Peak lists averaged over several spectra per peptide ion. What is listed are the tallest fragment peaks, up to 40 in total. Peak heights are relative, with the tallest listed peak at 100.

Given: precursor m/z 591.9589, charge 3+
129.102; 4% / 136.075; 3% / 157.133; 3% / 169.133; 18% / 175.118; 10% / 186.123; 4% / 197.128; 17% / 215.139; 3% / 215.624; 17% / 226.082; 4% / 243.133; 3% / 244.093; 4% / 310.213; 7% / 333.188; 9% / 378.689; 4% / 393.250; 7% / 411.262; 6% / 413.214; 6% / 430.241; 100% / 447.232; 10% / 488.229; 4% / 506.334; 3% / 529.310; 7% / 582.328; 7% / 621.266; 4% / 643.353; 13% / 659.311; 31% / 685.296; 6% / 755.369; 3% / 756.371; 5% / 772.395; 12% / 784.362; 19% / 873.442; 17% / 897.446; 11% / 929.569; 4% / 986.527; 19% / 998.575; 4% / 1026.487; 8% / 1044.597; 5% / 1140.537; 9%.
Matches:
- (+57.02)-AGLGMMDGVLENVPSAR | 50%
- AGLGMM(+57.02)DGVLENVPSAR | 20%
- AGLGM(+57.02)MDGVLENVPSAR | 20%
From protein: Uracil phosphoribosyltransferase (upp, P0A8F0) | Organism: Escherichia coli
Interpreted peaks (top candidate):
129.102; 4% (n/a) / 136.075; 3% (n/a) / 157.133; 3% (n/a) / 169.133; 18% (int VP-28) / 175.118; 10% (y1) / 186.123; 4% (n/a) / 197.128; 17% (int VP) / 215.139; 3% (int LE-28) / 215.624; 17% (y4^2+) / 226.082; 4% (int EN-18) / 243.133; 3% (int LE) / 244.093; 4% (int EN) / 310.213; 7% (n/a) / 333.188; 9% (y3) / 378.689; 4% (n/a) / 393.250; 7% (n/a) / 411.262; 6% (n/a) / 413.214; 6% (y4-17) / 430.241; 100% (y4) / 447.232; 10% (n/a) / 488.229; 4% (n/a) / 506.334; 3% (n/a) / 529.310; 7% (y5) / 582.328; 7% (n/a) / 621.266; 4% (n/a) / 643.353; 13% (y6) / 659.311; 31% (n/a) / 685.296; 6% (n/a) / 755.369; 3% (y7-17) / 756.371; 5% (n/a) / 772.395; 12% (y7) / 784.362; 19% (n/a) / 873.442; 17% (n/a) / 897.446; 11% (n/a) / 929.569; 4% (n/a) / 986.527; 19% (n/a) / 998.575; 4% (n/a) / 1026.487; 8% (n/a) / 1044.597; 5% (n/a) / 1140.537; 9% (n/a).

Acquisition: Source species: Escherichia coli. MS2 fragmentation method: HCD.